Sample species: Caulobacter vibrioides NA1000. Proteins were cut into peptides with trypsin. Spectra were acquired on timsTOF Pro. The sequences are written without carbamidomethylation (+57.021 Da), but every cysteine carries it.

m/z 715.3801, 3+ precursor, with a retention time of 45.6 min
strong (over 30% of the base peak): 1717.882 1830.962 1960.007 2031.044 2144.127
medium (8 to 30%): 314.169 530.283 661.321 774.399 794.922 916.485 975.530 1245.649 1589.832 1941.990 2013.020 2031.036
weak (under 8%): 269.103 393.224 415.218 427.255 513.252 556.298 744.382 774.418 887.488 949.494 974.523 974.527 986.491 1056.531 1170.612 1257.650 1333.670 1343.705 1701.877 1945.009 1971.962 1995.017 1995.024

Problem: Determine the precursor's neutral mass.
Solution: From (m/z − 1.00728) × 3 we get 2143.118 Da.

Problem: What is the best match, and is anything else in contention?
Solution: IAEIEVRPFDSLLMHFAR (secure, 99%)

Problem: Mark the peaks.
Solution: b(3) at 314.169; y(3) at 393.224; b(4) at 427.255; y(4)-NH3 at 513.252; y(4) at 530.283; b(5) at 556.298; y(5) at 661.321; y(6) at 774.399; y(13)^2 at 794.922; y(7) at 887.488; y(8) at 974.523; b(10) at 1170.612; b(11) at 1257.650; y(11) at 1333.670; y(14) at 1717.882; y(15) at 1830.962; y(16)-H2O at 1941.990; y(16) at 1960.007; y(17)-H2O at 2013.020; y(17) at 2031.044; parent at 2144.127

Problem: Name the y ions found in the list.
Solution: y3, y4, y5, y6, y7, y8, y11, y13, y14, y15, y16 and y17.